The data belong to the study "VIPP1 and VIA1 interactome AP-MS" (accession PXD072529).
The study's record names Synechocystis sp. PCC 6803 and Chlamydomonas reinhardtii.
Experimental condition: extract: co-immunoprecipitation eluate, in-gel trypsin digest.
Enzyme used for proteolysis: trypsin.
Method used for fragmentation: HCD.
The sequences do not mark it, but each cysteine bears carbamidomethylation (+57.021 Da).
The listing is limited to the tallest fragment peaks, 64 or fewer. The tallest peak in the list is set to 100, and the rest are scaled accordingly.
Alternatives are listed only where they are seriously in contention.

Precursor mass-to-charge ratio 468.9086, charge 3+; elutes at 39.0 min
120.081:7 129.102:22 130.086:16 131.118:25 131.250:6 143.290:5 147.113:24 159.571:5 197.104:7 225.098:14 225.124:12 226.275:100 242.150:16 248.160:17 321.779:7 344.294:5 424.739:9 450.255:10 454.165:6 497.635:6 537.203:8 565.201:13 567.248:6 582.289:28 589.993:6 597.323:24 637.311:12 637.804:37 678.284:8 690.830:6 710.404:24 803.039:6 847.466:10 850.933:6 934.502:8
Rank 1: LQNDSHLFTTTK
P(correct): 99%
Mods: none
Chemical formula: C61H97N17O21
Precursor mass error: -0.4 ppm
Explained intensity: 58%
Backbone bonds with an ion: 8 of 11
Order not shown by the fragments: L1-Q2, N3-D4
Peak annotations: imm F 120.081, y1-18 129.102, y1-17 130.086, y1 147.113, internal SH-28 197.104, internal SH 225.098, b2-17 225.124, b2 242.150, y2 248.160, y4 450.255, internal NDSH 454.165, y10^2 582.289, y5 597.323, y11-18^2 637.311, y11-17^2 637.804, b6-17 678.284, y6 710.404, y7 847.466, y8 934.502